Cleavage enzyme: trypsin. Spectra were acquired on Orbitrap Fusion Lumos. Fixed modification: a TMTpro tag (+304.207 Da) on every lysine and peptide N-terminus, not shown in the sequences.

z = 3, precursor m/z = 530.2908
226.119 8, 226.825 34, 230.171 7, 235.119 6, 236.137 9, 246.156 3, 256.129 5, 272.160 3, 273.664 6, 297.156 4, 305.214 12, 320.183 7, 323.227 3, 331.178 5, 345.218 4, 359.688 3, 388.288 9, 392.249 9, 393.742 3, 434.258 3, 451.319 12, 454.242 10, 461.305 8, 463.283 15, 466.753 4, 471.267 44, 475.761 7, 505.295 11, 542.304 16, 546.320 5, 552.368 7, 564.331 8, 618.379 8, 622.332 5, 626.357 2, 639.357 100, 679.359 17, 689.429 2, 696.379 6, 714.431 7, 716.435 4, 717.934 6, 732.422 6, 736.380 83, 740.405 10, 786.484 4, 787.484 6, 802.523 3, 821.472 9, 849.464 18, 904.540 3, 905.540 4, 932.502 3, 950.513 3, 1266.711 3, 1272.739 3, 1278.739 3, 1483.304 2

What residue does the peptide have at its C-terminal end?
That is arginine (R).

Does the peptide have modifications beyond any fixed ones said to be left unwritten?
Affirmative: deamidation on N4.

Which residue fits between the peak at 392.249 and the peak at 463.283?
A residue mass of 71.037, that of alanine (A), matches the observed gap of 71.034.

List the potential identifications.
SATN[Deamidated]GLTPAPQAR (confident)

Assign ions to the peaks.
246.16 (y2+); 471.27 (y4+); 236.14 (y4++); 542.30 (y5+); 639.36 (y6+); 320.18 (y6++); 740.41 (y7+); 392.25 (b1+); 463.28 (b2+); 564.33 (b3+); 679.36 (b4+); 736.38 (b5+); 849.46 (b6+); 950.51 (b7+); 454.24 (y4-NH3+); 622.33 (y6-NH3+); 546.32 (b3-H2O+); 932.50 (b7-H2O+); 821.47 (a6+); 226.12 (int PQ); 272.16 (int GLT); 297.16 (int APQ); 305.21 (tag ion)

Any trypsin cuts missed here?
It has none.

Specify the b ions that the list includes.
b1, b2, b3, b4, b5, b6 and b7.